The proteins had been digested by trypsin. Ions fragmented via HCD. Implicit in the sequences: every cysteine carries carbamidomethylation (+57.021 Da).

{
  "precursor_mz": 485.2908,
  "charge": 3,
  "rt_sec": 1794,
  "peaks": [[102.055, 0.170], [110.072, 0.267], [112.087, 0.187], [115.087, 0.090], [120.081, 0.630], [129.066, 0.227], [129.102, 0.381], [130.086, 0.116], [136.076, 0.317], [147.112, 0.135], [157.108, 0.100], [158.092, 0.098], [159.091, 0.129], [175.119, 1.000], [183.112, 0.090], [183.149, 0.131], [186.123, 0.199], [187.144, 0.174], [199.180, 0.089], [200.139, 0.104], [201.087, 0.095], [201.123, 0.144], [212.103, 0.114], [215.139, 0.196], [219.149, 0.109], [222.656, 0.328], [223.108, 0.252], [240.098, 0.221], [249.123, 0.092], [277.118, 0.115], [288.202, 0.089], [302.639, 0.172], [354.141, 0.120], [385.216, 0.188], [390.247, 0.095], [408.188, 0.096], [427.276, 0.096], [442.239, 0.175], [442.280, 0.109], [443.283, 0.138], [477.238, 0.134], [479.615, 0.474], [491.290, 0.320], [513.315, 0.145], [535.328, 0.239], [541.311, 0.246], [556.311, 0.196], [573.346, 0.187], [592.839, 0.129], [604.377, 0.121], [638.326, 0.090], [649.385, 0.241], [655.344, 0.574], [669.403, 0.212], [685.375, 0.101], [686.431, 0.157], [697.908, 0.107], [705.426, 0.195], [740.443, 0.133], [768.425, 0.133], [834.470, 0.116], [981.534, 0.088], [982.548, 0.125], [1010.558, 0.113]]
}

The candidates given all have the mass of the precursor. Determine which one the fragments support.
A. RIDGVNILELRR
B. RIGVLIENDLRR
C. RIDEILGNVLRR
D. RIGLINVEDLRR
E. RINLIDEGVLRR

A
Series b and y, matched ions: 13 for A, 5 for B, 8 for C, 5 for D and 5 for E.

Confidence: 0.99
Peak annotations: y1+ = 175.119, y3++ = 222.656, y4+ = 573.346, y5+ = 686.431, y9++ = 535.328, y10++ = 592.839, y11++ = 649.385, b3+ = 385.216, b4+ = 442.239, b5+ = 541.311, b6+ = 655.344, b7+ = 768.425, b9+ = 1010.558, y1-H2O+ = 157.108, y1-NH3+ = 158.092, y3-NH3+ = 427.276, y4-NH3+ = 556.311, y5-NH3+ = 669.403, b6-NH3+ = 638.326, a5+ = 513.315, a7+ = 740.443, prec-NH3+++ = 479.615, imm. E = 102.055, imm. R-NH3 = 112.087
Another precursor seems to contribute: EQNVFETLTSKR, charge 3, m/z 484.59; its peaks: y3+ = 390.247, y4+ = 491.290, y5+ = 604.377, y6+ = 705.426, y7+ = 834.470, y8+ = 981.534